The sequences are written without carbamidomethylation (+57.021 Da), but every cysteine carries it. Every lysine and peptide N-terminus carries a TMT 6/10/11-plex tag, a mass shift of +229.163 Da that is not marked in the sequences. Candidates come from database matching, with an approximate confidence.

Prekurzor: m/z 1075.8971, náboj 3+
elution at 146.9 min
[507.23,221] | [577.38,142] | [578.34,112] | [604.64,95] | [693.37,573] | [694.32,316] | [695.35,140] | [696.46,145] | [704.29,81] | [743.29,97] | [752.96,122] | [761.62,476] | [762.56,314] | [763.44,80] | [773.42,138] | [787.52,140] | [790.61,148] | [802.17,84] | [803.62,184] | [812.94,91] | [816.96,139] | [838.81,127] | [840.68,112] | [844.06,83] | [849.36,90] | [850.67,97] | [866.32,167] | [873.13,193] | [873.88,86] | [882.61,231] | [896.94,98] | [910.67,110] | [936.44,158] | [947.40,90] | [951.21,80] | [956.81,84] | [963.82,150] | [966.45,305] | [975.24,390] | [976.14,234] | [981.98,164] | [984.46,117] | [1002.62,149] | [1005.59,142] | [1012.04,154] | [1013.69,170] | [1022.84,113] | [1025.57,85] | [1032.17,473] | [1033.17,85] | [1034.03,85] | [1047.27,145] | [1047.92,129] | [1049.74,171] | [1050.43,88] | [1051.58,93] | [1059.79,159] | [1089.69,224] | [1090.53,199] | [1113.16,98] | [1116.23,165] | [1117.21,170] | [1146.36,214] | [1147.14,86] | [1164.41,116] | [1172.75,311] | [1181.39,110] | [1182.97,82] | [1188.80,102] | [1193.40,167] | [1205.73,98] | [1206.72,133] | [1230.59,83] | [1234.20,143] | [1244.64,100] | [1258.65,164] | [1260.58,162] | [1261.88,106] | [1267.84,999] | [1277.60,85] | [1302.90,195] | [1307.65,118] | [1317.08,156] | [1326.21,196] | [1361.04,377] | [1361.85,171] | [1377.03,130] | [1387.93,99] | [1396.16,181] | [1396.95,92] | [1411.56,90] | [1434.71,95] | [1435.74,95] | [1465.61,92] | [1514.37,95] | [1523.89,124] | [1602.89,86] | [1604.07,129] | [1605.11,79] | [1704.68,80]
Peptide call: TLLETLLGHSLDTPLDIDIAGDPEYER - very high
Molecular formula: C140[13C]4H230N33[15N]O49
Error: +1.2 ppm
Matched intensity: 19%
Protein's organism: Homo sapiens
Assignments:
693.37,y5
936.44,y8
1164.41,y10
1277.60,y11
1602.89,y14
802.17,y14(2+)
966.45,y17(2+)
787.52,b5
1013.69,b7
604.64,b9(2+)
975.24,b16(2+)
1181.39,b20(2+)
1260.58,y11-NH3
882.61,b6-H2O
694.32,y5+i

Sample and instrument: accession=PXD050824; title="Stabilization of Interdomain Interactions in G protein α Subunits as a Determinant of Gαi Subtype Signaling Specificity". The sample was prepared from Homo sapiens. Proteolytic enzyme: trypsin. Instrument: Orbitrap Fusion; fragmentation: CID. Fragment m/z values are accurate only to about 0.5.